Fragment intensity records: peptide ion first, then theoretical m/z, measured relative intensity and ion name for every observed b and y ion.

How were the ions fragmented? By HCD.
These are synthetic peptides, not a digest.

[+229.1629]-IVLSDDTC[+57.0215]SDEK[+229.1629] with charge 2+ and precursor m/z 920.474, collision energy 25
mass=1497.694;height=290 (y11)
mass=1398.626;height=220 (y10)
mass=1335.630;height=440 (b10)
mass=1285.542;height=340 (y9)
mass=1198.510;height=110 (y8)
mass=1083.483;height=360 (y7)
mass=968.456;height=619 (y6)
mass=872.493;height=759 (b6)
mass=867.408;height=120 (y5)
mass=757.466;height=569 (b5)
mass=707.377;height=130 (y4)
mass=642.439;height=170 (b4)
mass=620.345;height=80 (y3)
mass=555.407;height=649 (b3)
mass=505.318;height=999 (y2)
mass=442.323;height=889 (b2)
mass=376.276;height=320 (y1)
mass=343.254;height=749 (b1)

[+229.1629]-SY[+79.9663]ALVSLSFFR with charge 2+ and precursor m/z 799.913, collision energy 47
mass=1039.594;height=40 (y9)
mass=968.556;height=50 (y8)
mass=930.453;height=70 (b6)
mass=855.472;height=90 (y7)
mass=843.422;height=270 (b5)
mass=756.404;height=190 (y6)
mass=744.353;height=889 (b4)
mass=669.372;height=100 (y5)
mass=631.269;height=999 (b3)
mass=560.232;height=390 (b2)
mass=556.288;height=180 (y4)
mass=469.256;height=150 (y3)
mass=322.187;height=240 (y2)
mass=317.202;height=559 (b1)
mass=175.119;height=939 (y1)

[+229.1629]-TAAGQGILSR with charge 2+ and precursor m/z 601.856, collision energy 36
mass=941.562;height=130 (b8)
mass=872.495;height=434 (y9)
mass=828.478;height=478 (b7)
mass=801.458;height=304 (y8)
mass=730.421;height=217 (y7)
mass=715.394;height=999 (b6)
mass=673.399;height=43 (y6)
mass=658.372;height=261 (b5)
mass=545.341;height=87 (y5)
mass=530.314;height=174 (b4)
mass=473.292;height=217 (b3)
mass=402.255;height=217 (b2)
mass=375.235;height=43 (y3)
mass=331.218;height=261 (b1)
mass=262.151;height=87 (y2)
mass=175.119;height=478 (y1)

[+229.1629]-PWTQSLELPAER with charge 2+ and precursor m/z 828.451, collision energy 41
mass=1329.680;height=270 (y11)
mass=1184.651;height=300 (b8)
mass=1143.600;height=420 (y10)
mass=1071.567;height=999 (b7)
mass=1042.553;height=270 (y9)
mass=942.525;height=410 (b6)
mass=914.494;height=460 (y8)
mass=829.441;height=659 (b5)
mass=827.462;height=160 (y7)
mass=742.409;height=420 (b4)
mass=714.378;height=220 (y6)
mass=614.350;height=290 (b3)
mass=585.336;height=839 (y5)
mass=513.302;height=320 (b2)
mass=472.251;height=539 (y4)
mass=327.223;height=50 (b1)
mass=304.162;height=60 (y2)
mass=175.119;height=689 (y1)

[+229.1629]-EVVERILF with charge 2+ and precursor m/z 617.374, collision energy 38
mass=875.535;height=340 (y7)
mass=776.466;height=210 (y6)
mass=686.392;height=300 (b4)
mass=677.398;height=60 (y5)
mass=557.350;height=639 (b3)
mass=548.355;height=270 (y4)
mass=534.834;height=400 (b7++)
mass=478.292;height=230 (b6++)
mass=458.281;height=410 (b2)
mass=438.271;height=160 (y7++)
mass=421.750;height=999 (b5++)
mass=359.213;height=420 (b1)
mass=279.170;height=160 (y2)
mass=166.086;height=120 (y1)

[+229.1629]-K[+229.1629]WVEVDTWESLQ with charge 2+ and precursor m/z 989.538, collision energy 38
mass=1502.841;height=10 (b8)
mass=1316.761;height=60 (b7)
mass=1215.714;height=160 (b6)
mass=1100.687;height=40 (b5)
mass=1001.618;height=140 (b4)
mass=872.576;height=90 (b3)
mass=859.961;height=50 (b10++)
mass=816.445;height=170 (b9++)
mass=773.507;height=110 (b2)
mass=751.924;height=110 (b8++)
mass=658.884;height=509 (b7++)
mass=608.361;height=999 (b6++)
mass=587.428;height=230 (b1)
mass=347.193;height=20 (y3)
mass=260.160;height=130 (y2)
mass=147.076;height=470 (y1)

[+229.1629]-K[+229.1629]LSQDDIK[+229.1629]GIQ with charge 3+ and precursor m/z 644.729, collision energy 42
mass=1345.752;height=20 (y10)
mass=1258.741;height=40 (b7)
mass=1232.668;height=30 (y9)
mass=1145.657;height=220 (b6)
mass=1030.630;height=60 (b5)
mass=1017.578;height=40 (y7)
mass=915.603;height=20 (b4)
mass=902.551;height=80 (y6)
mass=837.014;height=20 (b9++)
mass=808.503;height=20 (b8++)
mass=787.524;height=150 (y5)
mass=700.512;height=50 (b2)
mass=674.440;height=190 (y4)
mass=629.874;height=100 (b7++)
mass=587.428;height=160 (b1)
mass=573.322;height=999 (y8++)
mass=515.818;height=380 (b5++)
mass=458.305;height=90 (b4++)
mass=394.276;height=180 (b3++)
mass=350.760;height=150 (b2++)
mass=294.218;height=250 (b1++)
mass=260.160;height=40 (y2)
mass=147.076;height=270 (y1)

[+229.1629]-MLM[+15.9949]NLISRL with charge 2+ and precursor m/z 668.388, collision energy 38
mass=975.566;height=217 (y8)
mass=961.541;height=174 (b6)
mass=862.482;height=145 (y7)
mass=848.457;height=405 (b5)
mass=735.373;height=579 (b4)
mass=715.446;height=304 (y6)
mass=621.330;height=159 (b3)
mass=602.841;height=174 (b8++)
mass=488.319;height=159 (y4)
mass=474.295;height=594 (b2)
mass=375.235;height=174 (y3)
mass=361.211;height=999 (b1)
mass=288.203;height=145 (y2)
mass=132.102;height=72 (y1)